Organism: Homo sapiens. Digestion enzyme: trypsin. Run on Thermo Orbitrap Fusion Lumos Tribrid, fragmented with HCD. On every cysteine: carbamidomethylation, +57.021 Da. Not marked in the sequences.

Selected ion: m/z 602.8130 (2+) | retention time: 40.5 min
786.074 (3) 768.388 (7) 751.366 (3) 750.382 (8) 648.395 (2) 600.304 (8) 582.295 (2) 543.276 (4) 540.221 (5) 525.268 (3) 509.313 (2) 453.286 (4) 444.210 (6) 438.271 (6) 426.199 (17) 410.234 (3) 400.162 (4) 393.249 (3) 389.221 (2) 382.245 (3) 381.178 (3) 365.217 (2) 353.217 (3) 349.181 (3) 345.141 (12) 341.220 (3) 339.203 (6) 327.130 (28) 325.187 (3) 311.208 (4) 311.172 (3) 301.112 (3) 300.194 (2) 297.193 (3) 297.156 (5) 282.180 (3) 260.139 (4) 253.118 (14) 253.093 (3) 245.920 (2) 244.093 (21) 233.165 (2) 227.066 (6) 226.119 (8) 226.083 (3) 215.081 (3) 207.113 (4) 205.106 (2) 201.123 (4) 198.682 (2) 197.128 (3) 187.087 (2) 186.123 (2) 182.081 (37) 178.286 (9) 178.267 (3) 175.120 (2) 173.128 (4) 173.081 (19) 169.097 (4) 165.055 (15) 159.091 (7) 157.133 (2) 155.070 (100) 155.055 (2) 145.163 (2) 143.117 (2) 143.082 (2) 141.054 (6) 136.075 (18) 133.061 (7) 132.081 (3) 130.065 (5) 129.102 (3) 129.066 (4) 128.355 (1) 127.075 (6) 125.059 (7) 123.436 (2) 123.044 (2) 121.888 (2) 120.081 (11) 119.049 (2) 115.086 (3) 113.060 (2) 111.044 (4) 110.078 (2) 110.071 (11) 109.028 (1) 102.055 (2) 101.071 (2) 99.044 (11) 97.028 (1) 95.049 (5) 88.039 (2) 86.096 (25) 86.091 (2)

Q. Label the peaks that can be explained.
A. y1 +Y 182.081, y2 +A 253.118, b2 +DQ 244.093, b3 +T 345.141, b4 +V 444.210, b5 +V 543.276, b6 +G 600.304, b8 +PA 768.388, b2-H2O 226.083, b2-NH3 227.066, b3-H2O 327.130, b4-H2O 426.199, b5-H2O 525.268, b8-H2O 750.382, b8-NH3 751.366, a1 88.039, int GPA 226.119, int PAL 282.180, int TVV 300.194, int VGPA 325.187, int GPAL 339.203, int VVGP 353.217, Imm-L/I 86.096, Imm-Q 101.071, Imm-Y 136.075

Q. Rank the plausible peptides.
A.
* DQTVVGPALAAY (0.99)

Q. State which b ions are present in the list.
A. b2, b3, b4, b5, b6 and b8.